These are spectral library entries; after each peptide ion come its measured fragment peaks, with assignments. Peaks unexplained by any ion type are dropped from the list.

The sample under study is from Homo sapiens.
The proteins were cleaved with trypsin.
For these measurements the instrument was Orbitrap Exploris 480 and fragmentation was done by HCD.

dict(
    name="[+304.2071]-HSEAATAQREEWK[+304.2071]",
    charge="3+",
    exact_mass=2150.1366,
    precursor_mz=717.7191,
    mass=np.array([110.071, 305.214, 329.677, 365.196, 400.714, 414.278, 442.233, 442.272, 451.320, 529.304, 630.352, 637.398, 658.347, 729.385, 747.404, 757.879, 766.441, 800.421, 855.442, 895.486, 1034.560, 1351.728, 1422.765, 1493.802, 1622.846, 1709.870]),
    intensity=np.array([64, 94, 31, 49, 29, 84, 50, 100, 81, 20, 18, 70, 48, 37, 20, 26, 21, 30, 50, 37, 21, 18, 20, 20, 19, 44]),
    ion=["imm H", "tag ion", "b3^2+", "b4^2+", "b5^2+", "a1", "b6-H2O^2+", "b1", "y1", "b2", "a3", "y2", "b3", "b4", "y10^2+", "b11^2+", "y3", "b5", "y12^2+", "y4", "y5-NH3", "y8", "y9", "y10", "y11", "y12"]
)
Reliability: secure, 99%

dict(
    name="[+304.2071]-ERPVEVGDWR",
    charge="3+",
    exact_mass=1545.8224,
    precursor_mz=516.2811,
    mass=np.array([112.087, 157.108, 158.092, 159.091, 169.133, 175.119, 197.128, 295.683, 305.214, 326.173, 335.695, 344.171, 361.198, 434.257, 458.265, 533.246, 573.331, 593.822, 597.286, 632.315, 761.355, 769.452, 860.421, 957.471]),
    intensity=np.array([8, 3, 7, 18, 6, 25, 3, 3, 6, 3, 2, 11, 100, 4, 3, 3, 10, 16, 2, 4, 5, 2, 2, 10]),
    ion=["imm R-NH3", "y1-H2O", "y1-NH3", "imm W", "internal-PV-CO", "y1", "internal-PV", "b2^2+", "tag ion", "internal-PVE", "b3-NH3^2+", "y2-NH3", "y2", "b1", "b5^2+", "y4", "b2-NH3", "b8^2+", "internal-PVEVGD", "y5", "y6", "b4-NH3", "y7", "y8"]
)
Reliability: secure, 99%

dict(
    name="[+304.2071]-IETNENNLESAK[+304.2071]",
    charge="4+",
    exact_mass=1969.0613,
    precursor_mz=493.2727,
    mass=np.array([261.682, 305.214, 340.124, 358.135, 390.304, 418.298, 451.320, 519.346, 522.357, 547.341, 609.389, 630.379, 648.390, 720.421, 738.432, 744.421, 762.432, 891.474, 1005.512]),
    intensity=np.array([7, 56, 5, 6, 22, 74, 100, 6, 24, 45, 38, 13, 15, 6, 12, 5, 15, 10, 5]),
    ion=["y2^2+", "tag ion", "internal-NEN-H2O", "internal-NEN", "a1", "b1", "y1", "a2", "y2", "b2", "y3", "b3-H2O", "b3", "y4-H2O", "y4", "b4-H2O", "b4", "b5", "b6"]
)
Reliability: secure, 99%

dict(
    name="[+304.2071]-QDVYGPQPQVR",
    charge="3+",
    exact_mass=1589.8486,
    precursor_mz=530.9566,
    mass=np.array([112.087, 136.076, 155.081, 158.092, 175.119, 193.097, 198.124, 221.092, 226.118, 250.153, 257.161, 274.187, 283.140, 305.214, 325.187, 354.195, 362.708, 385.219, 402.246, 405.278, 433.272, 482.272, 499.298, 548.299, 610.329, 619.373, 627.357, 647.368, 707.382, 724.409, 764.405, 781.431, 810.431, 867.452, 944.494]),
    intensity=np.array([1, 79, 8, 3, 13, 1, 7, 2, 27, 3, 2, 4, 3, 6, 5, 2, 2, 2, 3, 3, 18, 13, 61, 100, 8, 8, 7, 33, 1, 22, 3, 29, 5, 5, 15]),
    ion=["imm R-NH3", "imm Y", "internal-GP", "y1-NH3", "y1", "internal-YG-CO", "internal-PQ-CO", "internal-YG", "internal-PQ", "y4^2+", "y2-NH3", "y2", "internal-GPQ", "tag ion", "internal-PQV", "y6-NH3^2+", "y6^2+", "y3-NH3", "y3", "a1", "b1", "y4-NH3", "y4", "b2", "y5-NH3", "a3", "y5", "b3", "y6-NH3", "y6", "y7-NH3", "y7", "b4", "b5", "y8"]
)
Reliability: secure, 99%